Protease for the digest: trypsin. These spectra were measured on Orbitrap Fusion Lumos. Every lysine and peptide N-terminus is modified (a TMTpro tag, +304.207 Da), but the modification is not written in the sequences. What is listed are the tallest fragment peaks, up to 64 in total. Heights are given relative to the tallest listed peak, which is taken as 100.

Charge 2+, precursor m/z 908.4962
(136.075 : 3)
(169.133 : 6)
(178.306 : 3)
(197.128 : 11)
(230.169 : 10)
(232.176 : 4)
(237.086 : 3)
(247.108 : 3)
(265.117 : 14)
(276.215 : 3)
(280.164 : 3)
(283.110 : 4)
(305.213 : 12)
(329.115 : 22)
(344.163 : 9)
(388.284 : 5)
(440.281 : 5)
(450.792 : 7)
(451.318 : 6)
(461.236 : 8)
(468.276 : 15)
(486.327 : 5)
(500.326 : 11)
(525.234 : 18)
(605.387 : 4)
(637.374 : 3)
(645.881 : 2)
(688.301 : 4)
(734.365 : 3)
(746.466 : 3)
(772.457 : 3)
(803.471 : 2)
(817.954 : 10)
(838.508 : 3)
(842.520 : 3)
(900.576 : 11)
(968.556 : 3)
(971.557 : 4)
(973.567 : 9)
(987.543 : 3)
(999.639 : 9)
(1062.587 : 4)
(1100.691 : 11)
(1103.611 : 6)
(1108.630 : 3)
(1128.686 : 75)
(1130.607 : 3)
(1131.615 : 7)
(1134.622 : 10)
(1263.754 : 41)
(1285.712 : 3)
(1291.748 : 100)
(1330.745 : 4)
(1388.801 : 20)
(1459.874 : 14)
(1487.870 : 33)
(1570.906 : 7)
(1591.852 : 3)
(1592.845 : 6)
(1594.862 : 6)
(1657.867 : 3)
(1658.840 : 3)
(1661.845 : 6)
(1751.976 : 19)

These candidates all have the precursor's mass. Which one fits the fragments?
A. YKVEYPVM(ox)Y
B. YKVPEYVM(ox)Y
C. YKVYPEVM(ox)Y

(A)
Matched b and y fragment ions: 11 for A, 7 for B and 7 for C.

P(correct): 0.99
Matched peaks: 329.115 y2; 525.234 y4; 688.301 y5; 468.276 b1; 900.576 b2; 999.639 b3; 1128.686 b4; 1291.748 b5; 1388.801 b6; 1487.870 b7; 817.954 b8²⁺; 265.117 y2-CH4SO; 461.236 y4-CH4SO; 637.374 b5-H2O²⁺; 1570.906 b8-CH4SO; 440.281 a1; 1100.691 a4; 1263.754 a5; 1459.874 a7; 169.133 PV-CO internal; 197.128 PV internal; 247.108 VM(ox) internal; 344.163 PVM(ox) internal; 136.075 imm. Y; 305.213 cleaved tag